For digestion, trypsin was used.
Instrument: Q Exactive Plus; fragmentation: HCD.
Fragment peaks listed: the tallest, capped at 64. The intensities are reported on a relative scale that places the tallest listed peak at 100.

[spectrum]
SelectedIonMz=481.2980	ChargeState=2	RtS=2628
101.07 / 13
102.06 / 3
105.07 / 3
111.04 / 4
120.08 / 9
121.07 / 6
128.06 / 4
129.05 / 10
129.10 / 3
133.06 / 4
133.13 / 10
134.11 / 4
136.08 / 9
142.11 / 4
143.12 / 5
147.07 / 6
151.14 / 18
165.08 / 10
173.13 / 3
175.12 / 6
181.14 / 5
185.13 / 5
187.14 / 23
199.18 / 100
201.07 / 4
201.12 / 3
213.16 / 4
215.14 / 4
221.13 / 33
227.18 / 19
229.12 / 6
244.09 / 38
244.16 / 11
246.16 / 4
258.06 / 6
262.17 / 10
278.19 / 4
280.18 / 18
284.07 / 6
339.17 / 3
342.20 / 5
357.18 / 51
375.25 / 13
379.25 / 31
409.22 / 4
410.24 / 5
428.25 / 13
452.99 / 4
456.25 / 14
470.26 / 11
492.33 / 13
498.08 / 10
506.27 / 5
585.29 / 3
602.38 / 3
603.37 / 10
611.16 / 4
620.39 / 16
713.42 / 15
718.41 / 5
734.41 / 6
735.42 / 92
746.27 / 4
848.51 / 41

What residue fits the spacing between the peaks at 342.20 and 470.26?
They sit 128.06 apart, and that matches glutamine (Q) (residue mass 128.06).

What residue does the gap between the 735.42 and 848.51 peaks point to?
With a residue mass of 113.08, leucine or isoleucine (L/I) matches the gap of 113.09.

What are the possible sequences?
LLDQIVEK(+4) (99%)

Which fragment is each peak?
- y1 +K(+4), 151.14
- y2 +E, 280.18
- y3 +V, 379.25
- y4 +I, 492.33
- y5 +Q, 620.39
- y6 +D, 735.42
- y7 +L, 848.51
- b2 +LL, 227.18
- b3 +D, 342.20
- b4 +Q, 470.26
- y1-H2O, 133.13
- y1-NH3, 134.11
- y2-H2O, 262.17
- y5-H2O, 602.38
- y5-NH3, 603.37
- a2, 199.18
- internal LD-CO, 201.12
- internal IV, 213.16
- internal LD, 229.12
- internal DQ, 244.09
- internal LDQ, 357.18
- internal DQIV, 456.25
- Q immonium, 101.07
- E immonium, 102.06

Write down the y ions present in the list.
y1, y2, y3, y4, y5, y6 and y7.

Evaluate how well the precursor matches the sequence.
Theory gives m/z 481.2970; the error is then +2.2 ppm.

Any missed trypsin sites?
None present.